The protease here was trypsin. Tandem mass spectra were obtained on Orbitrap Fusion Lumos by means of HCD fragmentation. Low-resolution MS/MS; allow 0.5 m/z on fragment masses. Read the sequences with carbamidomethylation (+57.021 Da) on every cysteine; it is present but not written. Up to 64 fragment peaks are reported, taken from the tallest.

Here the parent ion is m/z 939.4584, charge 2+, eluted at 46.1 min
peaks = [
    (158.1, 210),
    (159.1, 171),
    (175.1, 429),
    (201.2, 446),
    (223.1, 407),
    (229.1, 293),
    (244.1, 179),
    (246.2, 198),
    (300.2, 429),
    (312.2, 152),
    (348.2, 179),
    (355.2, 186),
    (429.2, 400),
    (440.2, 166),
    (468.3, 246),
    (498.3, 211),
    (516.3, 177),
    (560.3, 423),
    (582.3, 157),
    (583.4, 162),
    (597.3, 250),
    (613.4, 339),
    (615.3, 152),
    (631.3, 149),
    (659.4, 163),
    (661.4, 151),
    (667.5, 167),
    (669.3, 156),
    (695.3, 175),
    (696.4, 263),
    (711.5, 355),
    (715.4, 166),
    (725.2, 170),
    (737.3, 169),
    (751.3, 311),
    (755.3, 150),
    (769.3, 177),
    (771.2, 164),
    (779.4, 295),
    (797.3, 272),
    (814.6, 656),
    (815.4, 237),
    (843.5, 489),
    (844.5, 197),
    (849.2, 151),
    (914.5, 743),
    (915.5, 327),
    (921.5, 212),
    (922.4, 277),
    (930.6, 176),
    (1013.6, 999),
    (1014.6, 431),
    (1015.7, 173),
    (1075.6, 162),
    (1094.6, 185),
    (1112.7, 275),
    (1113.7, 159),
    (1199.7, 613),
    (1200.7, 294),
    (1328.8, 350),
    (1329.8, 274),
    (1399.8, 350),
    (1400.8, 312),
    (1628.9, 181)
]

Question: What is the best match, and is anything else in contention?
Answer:
* SYPMAESVVATESTIHR | 0.99

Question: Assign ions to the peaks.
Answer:
158.1  y1-17
175.1  y1
223.1  a2
312.2  y2
348.2  b3
613.4  y5
661.4  b6-18
814.6  y15^2
843.5  y7
844.5  y7 iso1
914.5  y8
915.5  y8 iso1
930.6  p-18^2
1013.6  y9
1014.6  y9 iso1
1094.6  y10-18
1112.7  y10
1113.7  y10 iso1
1199.7  y11
1200.7  y11 iso1
1328.8  y12
1329.8  y12 iso1
1399.8  y13
1400.8  y13 iso1

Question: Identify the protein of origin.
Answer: Hypoxanthine-guanine phosphoribosyltransferase, putative (Tb10.70.6660, Q38CA1), residues 26 to 42.

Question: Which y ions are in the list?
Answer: y1, y2, y5, y7, y8, y9, y10, y11, y12, y13 and y15.

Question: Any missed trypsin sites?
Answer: Count: 0.

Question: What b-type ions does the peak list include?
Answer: b3.